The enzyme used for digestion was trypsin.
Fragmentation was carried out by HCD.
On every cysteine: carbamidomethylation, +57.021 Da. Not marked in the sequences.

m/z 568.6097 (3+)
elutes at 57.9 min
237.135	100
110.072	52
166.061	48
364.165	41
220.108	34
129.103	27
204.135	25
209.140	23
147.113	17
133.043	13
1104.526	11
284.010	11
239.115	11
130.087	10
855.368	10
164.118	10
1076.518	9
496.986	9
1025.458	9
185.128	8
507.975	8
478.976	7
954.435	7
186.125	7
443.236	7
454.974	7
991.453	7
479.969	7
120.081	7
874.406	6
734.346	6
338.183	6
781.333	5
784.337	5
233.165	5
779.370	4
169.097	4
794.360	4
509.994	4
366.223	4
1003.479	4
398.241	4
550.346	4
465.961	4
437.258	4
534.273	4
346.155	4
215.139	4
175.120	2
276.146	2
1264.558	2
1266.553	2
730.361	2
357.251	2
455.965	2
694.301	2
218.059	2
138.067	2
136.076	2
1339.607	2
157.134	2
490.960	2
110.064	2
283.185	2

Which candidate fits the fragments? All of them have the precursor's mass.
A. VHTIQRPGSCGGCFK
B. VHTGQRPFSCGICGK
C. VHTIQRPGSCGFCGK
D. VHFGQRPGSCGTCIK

B, which is VHTGQRPFSCGICGK. Matches (b and y ions) = 5 for A, 10 for B, 7 for C and 4 for D.

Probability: 0.99
Ions assigned: y1+ at 147.113 | y2+ at 204.135 | y3+ at 364.165 | y5+ at 534.273 | y6+ at 694.301 | y7+ at 781.333 | y9+ at 1025.458 | y13++ at 734.346 | b2+ at 237.135 | b3+ at 338.183 | y1-H2O+ at 129.103 | y1-NH3+ at 130.087 | y2-H2O+ at 186.125 | y3-H2O+ at 346.155 | y14-NH3++ at 794.360 | b2-H2O++ at 110.064 | a2+ at 209.140 | internal CG at 218.059 | internal HT at 239.115 | internal TGQR at 443.236 | Imm-H at 110.072 | Imm-F at 120.081 | Imm-C(cam) at 133.043